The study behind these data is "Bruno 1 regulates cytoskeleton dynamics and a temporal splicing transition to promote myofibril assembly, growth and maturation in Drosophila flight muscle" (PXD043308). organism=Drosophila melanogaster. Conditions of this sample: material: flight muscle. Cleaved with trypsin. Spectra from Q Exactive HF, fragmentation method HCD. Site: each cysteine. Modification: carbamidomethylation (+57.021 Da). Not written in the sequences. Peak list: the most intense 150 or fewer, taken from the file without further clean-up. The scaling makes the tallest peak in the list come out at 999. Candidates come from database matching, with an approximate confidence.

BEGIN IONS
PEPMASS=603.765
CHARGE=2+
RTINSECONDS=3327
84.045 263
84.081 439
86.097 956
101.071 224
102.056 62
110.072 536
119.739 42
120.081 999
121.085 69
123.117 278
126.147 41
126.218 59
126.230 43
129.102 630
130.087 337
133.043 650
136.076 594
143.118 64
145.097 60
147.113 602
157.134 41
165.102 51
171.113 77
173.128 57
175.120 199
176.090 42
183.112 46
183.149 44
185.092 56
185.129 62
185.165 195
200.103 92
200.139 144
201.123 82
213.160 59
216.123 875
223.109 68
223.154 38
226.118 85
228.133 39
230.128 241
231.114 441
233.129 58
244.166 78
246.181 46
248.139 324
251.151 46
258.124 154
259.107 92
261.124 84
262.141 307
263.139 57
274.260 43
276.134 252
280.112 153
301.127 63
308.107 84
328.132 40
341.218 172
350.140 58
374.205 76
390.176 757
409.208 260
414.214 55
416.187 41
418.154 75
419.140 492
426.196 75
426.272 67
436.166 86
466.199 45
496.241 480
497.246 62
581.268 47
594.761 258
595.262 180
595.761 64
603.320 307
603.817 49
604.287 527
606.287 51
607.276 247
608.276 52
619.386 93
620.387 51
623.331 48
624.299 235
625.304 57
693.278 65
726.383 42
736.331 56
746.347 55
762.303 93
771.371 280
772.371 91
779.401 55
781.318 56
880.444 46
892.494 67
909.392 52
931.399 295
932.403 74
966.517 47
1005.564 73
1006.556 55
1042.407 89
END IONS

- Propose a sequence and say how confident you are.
  QFCFQSFDK - 99%

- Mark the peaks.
  Q-NH3 immonium at 84.045 | K-NH3 immonium at 84.081 | a1+ at 101.071 | F immonium at 120.081 | F immonium isotope at 121.085 | y1-H2O+ at 129.102 | y1-NH3+ at 130.087 | C(cam) immonium at 133.043 | y1+ at 147.113 | a2+ at 248.139 | b2-H2O+ at 258.124 | b2-NH3+ at 259.107 | y2+ at 262.141 | b2+ at 276.134 | y3+ at 409.208 | b3-H2O+ at 418.154 | b3-NH3+ at 419.140 | b3+ at 436.166 | y7++ at 466.199 | y4+ at 496.241 | y4+ isotope at 497.246 | p-H2O++ at 594.761 | p-H2O++ isotope at 595.262 | p-H2O++ 2nd isotope at 595.761 | y5-H2O+ at 606.287 | y5-NH3+ at 607.276 | y5-NH3+ isotope at 608.276 | y5+ at 624.299 | y5+ isotope at 625.304 | b5-H2O+ at 693.278 | y6+ at 771.371 | y6+ isotope at 772.371 | y7+ at 931.399 | y7+ isotope at 932.403 | b8-H2O+ at 1042.407

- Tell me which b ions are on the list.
  b2 and b3.

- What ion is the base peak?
  The signal at m/z 120.081 is annotated F immonium: the immonium ion of phenylalanine.

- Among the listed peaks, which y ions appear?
  y1, y2, y3, y4, y5, y6 and y7.